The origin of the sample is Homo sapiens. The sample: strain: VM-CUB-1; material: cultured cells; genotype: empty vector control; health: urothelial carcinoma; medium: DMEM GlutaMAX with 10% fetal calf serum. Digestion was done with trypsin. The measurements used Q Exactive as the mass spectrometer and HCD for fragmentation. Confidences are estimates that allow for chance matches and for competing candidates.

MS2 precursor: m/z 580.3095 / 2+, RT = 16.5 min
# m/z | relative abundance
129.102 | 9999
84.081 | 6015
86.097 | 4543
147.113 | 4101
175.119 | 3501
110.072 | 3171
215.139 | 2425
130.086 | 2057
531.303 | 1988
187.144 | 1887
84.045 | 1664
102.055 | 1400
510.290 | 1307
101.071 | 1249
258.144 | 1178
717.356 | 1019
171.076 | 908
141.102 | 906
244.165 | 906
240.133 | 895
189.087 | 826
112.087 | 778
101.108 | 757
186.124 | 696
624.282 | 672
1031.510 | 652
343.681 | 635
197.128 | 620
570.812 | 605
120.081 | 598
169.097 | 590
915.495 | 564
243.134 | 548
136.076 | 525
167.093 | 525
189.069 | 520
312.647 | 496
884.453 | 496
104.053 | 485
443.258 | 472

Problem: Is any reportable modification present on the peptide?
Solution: Yes, this peptide has carbamidomethylation on C6.

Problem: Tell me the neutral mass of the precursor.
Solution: 1158.604 Da, where the mass equals 2 times (m/z − 1.00728).

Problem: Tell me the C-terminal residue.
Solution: Lysine, written K.

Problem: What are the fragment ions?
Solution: 129.102 (y1-H2O); 84.081 (immonium K-NH3); 86.097 (immonium L/I); 147.113 (y1); 130.086 (y1-NH3); 84.045 (immonium E-H2O); 102.055 (immonium E); 258.144 (y2-H2O); 717.356 (y6); 101.108 (a1); 186.124 (b2); 1031.510 (y9); 169.097 (b2-NH3); 884.453 (b8); 443.258 (b4)

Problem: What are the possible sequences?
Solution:
1) KGEKPC(cam)ALEK (prob. 0.99)

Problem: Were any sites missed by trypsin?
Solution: n = 1; after K1.

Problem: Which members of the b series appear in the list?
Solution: b2, b4 and b8.

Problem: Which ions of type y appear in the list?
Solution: y1, y6 and y9.

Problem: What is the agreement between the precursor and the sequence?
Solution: Error -1.9 ppm vs. calculated m/z 580.3106.